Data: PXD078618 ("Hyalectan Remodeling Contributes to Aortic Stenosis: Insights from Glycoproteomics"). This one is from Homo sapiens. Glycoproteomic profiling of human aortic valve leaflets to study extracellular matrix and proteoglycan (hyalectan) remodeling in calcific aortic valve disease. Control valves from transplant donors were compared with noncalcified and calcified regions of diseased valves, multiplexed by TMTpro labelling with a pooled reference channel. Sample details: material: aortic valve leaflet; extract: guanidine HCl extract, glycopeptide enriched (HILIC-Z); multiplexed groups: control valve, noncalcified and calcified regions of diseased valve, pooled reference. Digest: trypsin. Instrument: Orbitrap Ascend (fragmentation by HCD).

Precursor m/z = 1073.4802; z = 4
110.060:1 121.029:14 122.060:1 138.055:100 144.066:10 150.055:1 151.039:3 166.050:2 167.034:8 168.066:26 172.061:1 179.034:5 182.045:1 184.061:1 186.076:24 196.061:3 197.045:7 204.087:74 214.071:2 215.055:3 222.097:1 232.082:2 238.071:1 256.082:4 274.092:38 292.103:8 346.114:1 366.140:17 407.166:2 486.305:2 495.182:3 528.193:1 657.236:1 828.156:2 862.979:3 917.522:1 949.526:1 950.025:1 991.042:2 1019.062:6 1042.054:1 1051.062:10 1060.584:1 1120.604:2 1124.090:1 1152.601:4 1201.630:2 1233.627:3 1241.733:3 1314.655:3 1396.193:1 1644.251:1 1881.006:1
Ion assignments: none
Peptide: unassigned
Measured neutral mass: 4289.892 Da